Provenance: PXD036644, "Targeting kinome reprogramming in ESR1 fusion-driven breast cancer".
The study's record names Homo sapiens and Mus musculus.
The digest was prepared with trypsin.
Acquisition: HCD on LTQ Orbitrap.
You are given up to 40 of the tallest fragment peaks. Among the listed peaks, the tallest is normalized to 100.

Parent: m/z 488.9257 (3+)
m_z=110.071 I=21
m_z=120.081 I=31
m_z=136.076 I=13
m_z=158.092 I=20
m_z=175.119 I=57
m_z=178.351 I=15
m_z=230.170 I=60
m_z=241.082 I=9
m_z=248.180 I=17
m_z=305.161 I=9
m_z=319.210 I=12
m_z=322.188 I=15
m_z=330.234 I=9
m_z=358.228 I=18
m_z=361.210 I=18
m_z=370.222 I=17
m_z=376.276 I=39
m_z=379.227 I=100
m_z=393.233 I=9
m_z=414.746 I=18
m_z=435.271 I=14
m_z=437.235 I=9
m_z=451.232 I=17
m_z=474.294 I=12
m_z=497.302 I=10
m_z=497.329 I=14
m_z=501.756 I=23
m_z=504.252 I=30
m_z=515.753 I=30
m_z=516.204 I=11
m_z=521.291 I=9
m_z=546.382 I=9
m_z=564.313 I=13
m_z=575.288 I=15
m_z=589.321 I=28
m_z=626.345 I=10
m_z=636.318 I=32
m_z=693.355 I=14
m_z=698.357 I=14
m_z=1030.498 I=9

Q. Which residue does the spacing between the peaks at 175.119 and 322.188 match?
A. Peak-to-peak difference 147.069; matches phenylalanine (F), residue mass 147.068.

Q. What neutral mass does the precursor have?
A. M = (m/z − 1.00728) × 3 = 1463.755 Da.

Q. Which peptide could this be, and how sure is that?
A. [TMT6plex]-RQEEEELFR
Match confidence: 99%
Also possible: none in contention

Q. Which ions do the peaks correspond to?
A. tag ion 230.170 | y1 175.119 | F immonium 120.081 | b6^2 515.753 | y1-NH3 158.092 | b5^2 451.232 | y2 322.188 | y3 435.271 | y5 693.355 | y4 564.313 | b3-NH3 626.345 | b2-NH3 497.302 | y2-NH3 305.161 | b6 1030.498